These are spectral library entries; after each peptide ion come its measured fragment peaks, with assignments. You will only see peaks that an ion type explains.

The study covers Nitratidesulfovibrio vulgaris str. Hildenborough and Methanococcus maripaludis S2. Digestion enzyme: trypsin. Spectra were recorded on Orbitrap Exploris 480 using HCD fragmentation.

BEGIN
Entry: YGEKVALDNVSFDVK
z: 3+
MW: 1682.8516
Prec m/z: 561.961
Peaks
(120.081,240) <immonium F>
(129.102,786) <y1-18>
(130.087,123) <y1-17>
(136.076,939) <immonium Y>
(147.113,269) <y1>
(207.114,70) <int SF-28>
(221.091,91) <b2>
(230.078,70) <int DN>
(235.110,74) <int SF>
(246.182,387) <y2>
(350.136,357) <b3>
(361.209,119) <y3>
(449.202,78) <int VSFD>
(508.278,209) <y4>
(559.289,83) <b5-18>
(577.301,158) <b5>
(595.311,1000) <y5>
(648.337,295) <b6>
(694.381,200) <y6>
(761.420,158) <b7>
(808.423,139) <y7>
(876.449,230) <b8>
(906.421,94) <y8-17>
(923.446,110) <y8>
(973.473,98) <b9-17>
(990.490,327) <b9>
(1107.562,82) <y10>
END
Probability correct: 0.99

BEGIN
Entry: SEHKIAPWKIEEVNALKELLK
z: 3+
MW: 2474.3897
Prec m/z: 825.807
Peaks
(110.072,421) <immonium H>
(129.103,1000) <y1-18>
(130.086,135) <y1-17>
(147.113,297) <y1>
(260.198,134) <y2>
(266.162,201) <int HK>
(354.142,404) <b3>
(482.237,362) <b4>
(539.298,259) <b9(2+)>
(595.321,418) <b5>
(595.841,275) <b10(2+)>
(596.340,276) <b10(2+) 13C>
(660.362,175) <b11(2+)>
(666.361,461) <b6>
(753.780,327) <y19(3+)>
(774.414,141) <b13(2+)>
(820.130,186) <precursor-17(3+)>
(866.954,146) <b15(2+)>
(905.536,382) <y15(2+)>
(928.593,315) <y8>
(941.052,339) <y16(2+)>
(949.492,146) <b8>
(997.592,341) <y17(2+)>
(1027.658,144) <y9>
(1061.648,317) <y18(2+)>
(1156.703,212) <y10>
(1285.737,342) <y11>
(1398.829,185) <y12>
END
Probability correct: 0.99